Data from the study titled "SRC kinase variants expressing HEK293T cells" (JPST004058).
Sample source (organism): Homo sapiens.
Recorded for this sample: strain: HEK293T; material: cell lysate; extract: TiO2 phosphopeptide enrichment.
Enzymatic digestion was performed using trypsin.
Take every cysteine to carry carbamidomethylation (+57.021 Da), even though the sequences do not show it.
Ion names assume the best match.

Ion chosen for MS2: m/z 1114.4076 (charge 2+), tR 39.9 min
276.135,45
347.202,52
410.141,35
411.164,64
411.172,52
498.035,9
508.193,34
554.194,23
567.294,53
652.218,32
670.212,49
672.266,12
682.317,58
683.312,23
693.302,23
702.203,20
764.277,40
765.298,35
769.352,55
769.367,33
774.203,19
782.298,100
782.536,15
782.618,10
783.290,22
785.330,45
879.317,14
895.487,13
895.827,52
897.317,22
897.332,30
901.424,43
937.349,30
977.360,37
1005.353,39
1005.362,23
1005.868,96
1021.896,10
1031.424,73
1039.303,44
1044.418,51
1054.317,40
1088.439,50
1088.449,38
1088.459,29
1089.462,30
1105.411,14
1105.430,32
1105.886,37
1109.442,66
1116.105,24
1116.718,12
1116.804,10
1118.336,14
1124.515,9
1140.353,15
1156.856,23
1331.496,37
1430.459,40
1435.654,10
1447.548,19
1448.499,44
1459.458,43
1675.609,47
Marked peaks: 782.298 = b7 | 1031.424 = y9 | 682.317 = y6 | 769.352 = y7 | 567.294 = y5 | 347.202 = y3 | 1459.458 = b12 | 1088.449 = y10 | 1331.496 = y11 | 1105.886 = prec-NH3++ | 897.332 = b8 | 554.194 = b5 | 1005.362 = y17++ | 1140.353 = b9 | 879.317 = b8-H2O | 1105.411 = prec-H2O++
Candidates, best first:
#1 SMGYDDLDY[+79.9663]GMMSDYGTAR (confidence 99%)
PTMs: phosphorylation on Y9
Molecular formula: C89H131N22O37PS3
Precursor error: +2.7 ppm
Share of listed intensity explained: 30%
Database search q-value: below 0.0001
Species: Homo sapiens
Observed mass: 2226.801 Da
Stretches of unproven order: S1-M2, G3-D5, D6-L7, Y15-G16, T17-R19